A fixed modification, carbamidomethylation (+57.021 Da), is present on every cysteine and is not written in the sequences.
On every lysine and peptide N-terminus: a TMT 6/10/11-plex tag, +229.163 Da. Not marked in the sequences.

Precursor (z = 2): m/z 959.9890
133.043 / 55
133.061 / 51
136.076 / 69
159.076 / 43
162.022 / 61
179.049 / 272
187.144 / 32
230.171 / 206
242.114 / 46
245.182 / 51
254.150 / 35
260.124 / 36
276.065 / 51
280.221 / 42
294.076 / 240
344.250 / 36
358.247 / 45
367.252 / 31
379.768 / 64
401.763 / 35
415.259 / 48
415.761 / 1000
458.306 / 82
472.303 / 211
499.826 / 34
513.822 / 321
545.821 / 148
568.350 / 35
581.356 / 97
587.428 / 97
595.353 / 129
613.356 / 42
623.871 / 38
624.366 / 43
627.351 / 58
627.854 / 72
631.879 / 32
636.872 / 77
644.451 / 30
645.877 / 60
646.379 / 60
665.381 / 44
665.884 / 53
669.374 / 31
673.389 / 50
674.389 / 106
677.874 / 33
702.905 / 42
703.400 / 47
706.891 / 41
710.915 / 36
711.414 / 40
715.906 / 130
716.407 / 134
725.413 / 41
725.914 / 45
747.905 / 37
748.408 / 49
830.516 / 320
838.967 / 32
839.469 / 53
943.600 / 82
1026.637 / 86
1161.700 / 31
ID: KGADIM[+15.9949]YTGTLDC [0.99]
Theoretical neutral mass: 1917.9582 Da
Source protein: ADP/ATP translocase 1 (Slc25a4, P48962)
Measured neutral mass: 1917.963 Da
Specificity: one end was not made by the enzyme
Residues whose order the peaks leave open: A3-D4, G9-L11
Peak labels: immonium C(cam) 133.043 | immonium Y 136.076 | y1 179.049 | tag ion 230.171 | int. TGT-18 242.114 | int. TGT 260.124 | y2-18 276.065 | y2 294.076 | b6^2+ 545.821 | b1 587.428 | b7^2+ 627.351 | b7^2+ isotope 627.854 | b2 644.451 | b8^2+ 677.874 | b10-18^2+ 747.905 | b10-18^2+ isotope 748.408 | b4 830.516 | b5 943.600 | b6-64 1026.637

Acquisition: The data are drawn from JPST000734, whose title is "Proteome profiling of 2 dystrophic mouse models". The biological material was derived from Mus musculus. The digesting enzyme was trypsin. Instrument: Q Exactive; fragmentation: HCD.